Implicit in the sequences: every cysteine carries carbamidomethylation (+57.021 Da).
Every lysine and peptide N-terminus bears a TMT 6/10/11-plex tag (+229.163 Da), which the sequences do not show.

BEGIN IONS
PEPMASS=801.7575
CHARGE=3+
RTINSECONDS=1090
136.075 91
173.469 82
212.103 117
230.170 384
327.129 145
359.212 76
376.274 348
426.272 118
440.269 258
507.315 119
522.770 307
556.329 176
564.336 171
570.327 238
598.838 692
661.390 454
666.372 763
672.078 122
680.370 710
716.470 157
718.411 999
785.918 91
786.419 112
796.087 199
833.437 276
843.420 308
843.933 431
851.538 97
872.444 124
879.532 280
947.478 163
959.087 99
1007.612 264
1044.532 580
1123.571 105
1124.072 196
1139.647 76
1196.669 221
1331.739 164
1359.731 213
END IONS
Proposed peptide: EKYPYGYPNDGPGMK (confidence 0.99)
Elemental formula: C102[13C]12H170N21[15N]3O30S
Monoisotopic mass: 2402.2549 Da
Intensity explained: 74%
Protein's organism: Chaetomium thermophilum
Order taken from the database: P4-Y5
Marked peaks: 136.08 immonium Y, 212.10 int. PN, 230.17 tag ion, 327.13 int. PND, 359.21 b1+, 376.27 y1+, 440.27 b3++, 507.32 y2+, 522.77 y8++, 564.34 y3+, 570.33 b5++, 598.84 b6++, 661.39 y4+, 680.37 b7++, 716.47 b2+, 718.41 y5+, 785.92 b9++, 786.42 b9++ iso1, 796.09 precursor-NH3+++, 833.44 y6+, 851.54 a3+, 879.53 b3+, 947.48 y7+, 1044.53 y8+, 1139.65 b5+, 1196.67 b6+, 1331.74 a7+, 1359.73 b7+

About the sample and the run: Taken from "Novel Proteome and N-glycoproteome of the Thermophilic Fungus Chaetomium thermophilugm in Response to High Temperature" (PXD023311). The sample is from Thermochaetoides thermophila. The sample: strain: CGMCC 3.17990; material: mycelium; medium: CCM medium; time: 3 days growth; temperature: 30, 50 and 55 °C mixed in one TMT set; fraction: 5. Digestion: trypsin. Measured on Q Exactive Plus (HCD).